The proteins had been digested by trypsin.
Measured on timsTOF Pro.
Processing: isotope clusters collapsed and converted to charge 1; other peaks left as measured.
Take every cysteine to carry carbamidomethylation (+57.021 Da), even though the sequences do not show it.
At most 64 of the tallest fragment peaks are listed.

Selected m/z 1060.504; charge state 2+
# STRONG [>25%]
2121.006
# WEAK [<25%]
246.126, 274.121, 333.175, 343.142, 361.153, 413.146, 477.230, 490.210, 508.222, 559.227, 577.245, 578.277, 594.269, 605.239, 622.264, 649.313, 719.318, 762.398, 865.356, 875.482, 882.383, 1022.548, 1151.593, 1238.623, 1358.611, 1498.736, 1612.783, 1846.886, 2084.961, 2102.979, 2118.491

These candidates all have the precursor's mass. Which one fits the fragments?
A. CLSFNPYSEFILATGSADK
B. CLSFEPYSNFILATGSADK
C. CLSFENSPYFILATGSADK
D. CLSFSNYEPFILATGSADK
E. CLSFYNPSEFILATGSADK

CLSFNPYSEFILATGSADK, choice A.

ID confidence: near certain
Peak assignments: 333.175 (y3 +ADK), 477.230 (y5 +GS), 578.277 (y6 +T), 649.313 (y7 +A), 762.398 (y8 +L), 875.482 (y9 +I), 1022.548 (y10 +F), 1151.593 (y11 +E), 1238.623 (y12 +S), 1498.736 (y14 +PY), 1612.783 (y15 +N), 1846.886 (y17 +SF), 274.121 (b2 +CL), 361.153 (b3 +S), 508.222 (b4 +F), 622.264 (b5 +N), 719.318 (b6 +P), 882.383 (b7 +Y), 1358.611 (b11), 343.142 (b3-H2O), 490.210 (b4-H2O), 605.239 (b5-NH3), 865.356 (b7-NH3), 246.126 (a2), 594.269 (a5)